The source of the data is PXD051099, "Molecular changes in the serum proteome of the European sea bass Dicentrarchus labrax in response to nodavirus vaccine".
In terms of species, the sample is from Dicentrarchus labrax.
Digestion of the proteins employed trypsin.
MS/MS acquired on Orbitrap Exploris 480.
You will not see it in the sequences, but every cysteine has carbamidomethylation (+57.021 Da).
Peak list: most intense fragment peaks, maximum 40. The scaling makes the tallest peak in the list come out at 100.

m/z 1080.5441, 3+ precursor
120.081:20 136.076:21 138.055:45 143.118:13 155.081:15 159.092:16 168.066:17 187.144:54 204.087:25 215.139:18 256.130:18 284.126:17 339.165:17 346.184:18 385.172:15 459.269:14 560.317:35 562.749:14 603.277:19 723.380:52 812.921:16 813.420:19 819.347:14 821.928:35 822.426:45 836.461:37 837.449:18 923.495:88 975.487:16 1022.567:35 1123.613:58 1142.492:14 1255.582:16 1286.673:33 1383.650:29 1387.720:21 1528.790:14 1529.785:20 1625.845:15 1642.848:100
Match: TIPGETSTYTFTGLQPGTTYTVSLYTLNGR
Certainty: 90%
Close rivals: none in contention
Modifications: none
Precursor error: +2.2 ppm
Explained intensity: 71%
Bond coverage: 12 of 29
From protein: Fibronectin (fn1b, A0A8C4NUH6)
Neutral mass: 3238.610 Da
Labelled peaks: 120.081 is imm(F); 136.076 is imm(Y); 155.081 is int PG; 187.144 is a2; 215.139 is b2; 256.130 is int PGT; 284.126 is int PGE; 346.184 is y3; 385.172 is int PGET; 459.269 is y4; 560.317 is y5; 723.380 is y6; 812.921 is y15-H2O(2+); 813.420 is y15-NH3(2+); 821.928 is y15(2+); 822.426 is y15(2+)+i; 836.461 is y7; 923.495 is y8; 1022.567 is y9; 1123.613 is y10; 1286.673 is y11; 1387.720 is y12; 1642.848 is y15